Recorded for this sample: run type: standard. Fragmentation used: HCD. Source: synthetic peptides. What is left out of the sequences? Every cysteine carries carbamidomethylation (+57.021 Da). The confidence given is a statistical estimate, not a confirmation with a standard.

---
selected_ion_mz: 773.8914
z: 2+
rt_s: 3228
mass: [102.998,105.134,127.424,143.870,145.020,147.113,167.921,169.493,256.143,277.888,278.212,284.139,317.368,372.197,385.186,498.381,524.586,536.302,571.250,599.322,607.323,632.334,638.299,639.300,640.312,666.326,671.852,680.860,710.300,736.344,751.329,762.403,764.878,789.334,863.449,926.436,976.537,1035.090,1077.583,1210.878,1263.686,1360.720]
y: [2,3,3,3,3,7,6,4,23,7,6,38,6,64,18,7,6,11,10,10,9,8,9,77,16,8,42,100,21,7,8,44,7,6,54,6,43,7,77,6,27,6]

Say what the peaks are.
{"147.11": "y1 +K", "536.30": "y4 +FLE", "762.40": "y6 +PE", "863.45": "y7 +T", "976.54": "y8 +L", "1077.58": "y9 +T", "632.33": "y10++ +W", "1360.72": "y11 +P", "680.86": "y11++", "571.25": "b5", "671.85": "y11-H2O++", "666.33": "b6-H2O", "764.88": "precursor-H2O++", "256.14": "PW-CO internal", "284.14": "PW internal", "385.19": "PWT internal", "599.32": "PWTLT internal"}

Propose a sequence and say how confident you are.
DAPWTLTPEFLEK (confidence 99%)